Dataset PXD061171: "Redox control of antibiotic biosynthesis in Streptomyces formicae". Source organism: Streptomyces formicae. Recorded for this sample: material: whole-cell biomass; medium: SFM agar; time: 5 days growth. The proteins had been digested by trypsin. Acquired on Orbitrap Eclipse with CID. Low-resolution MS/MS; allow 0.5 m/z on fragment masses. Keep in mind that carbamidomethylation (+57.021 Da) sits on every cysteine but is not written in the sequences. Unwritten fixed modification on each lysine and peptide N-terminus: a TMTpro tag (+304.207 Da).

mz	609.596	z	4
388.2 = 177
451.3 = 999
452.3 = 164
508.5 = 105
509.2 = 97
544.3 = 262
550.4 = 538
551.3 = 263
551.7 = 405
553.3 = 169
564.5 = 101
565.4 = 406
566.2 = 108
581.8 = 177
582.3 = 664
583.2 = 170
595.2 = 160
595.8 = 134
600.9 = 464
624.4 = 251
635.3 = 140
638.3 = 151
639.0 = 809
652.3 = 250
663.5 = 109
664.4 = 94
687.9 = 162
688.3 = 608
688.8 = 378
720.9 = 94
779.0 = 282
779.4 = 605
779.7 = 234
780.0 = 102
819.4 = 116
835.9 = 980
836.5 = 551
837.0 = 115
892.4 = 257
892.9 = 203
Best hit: LLADTDHGLTVTELSNK
Assignment confidence: 0.90
Calculated mass: 2434.3564 Da
Matched intensity: 29%
Cleavages seen: 6 of 16
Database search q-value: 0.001
Source protein: Transcriptional regulator, IclR family (KY5_3078c, A0A291Q9A1)
Protein positions: 18-34
Protein's organism: Streptomyces formicae
Measured neutral mass: 2434.355 Da
Marked peaks: {"451.3": "y(1) +K", "565.4": "y(2) +N", "652.3": "y(3) +S", "564.5": "b(8)²⁺", "720.9": "b(11)²⁺ +LTV", "835.9": "b(13)²⁺ +TE", "892.4": "b(14)²⁺ +L", "635.3": "y(3)-NH3", "452.3": "y(1) 13C", "566.2": "y(2) 13C"}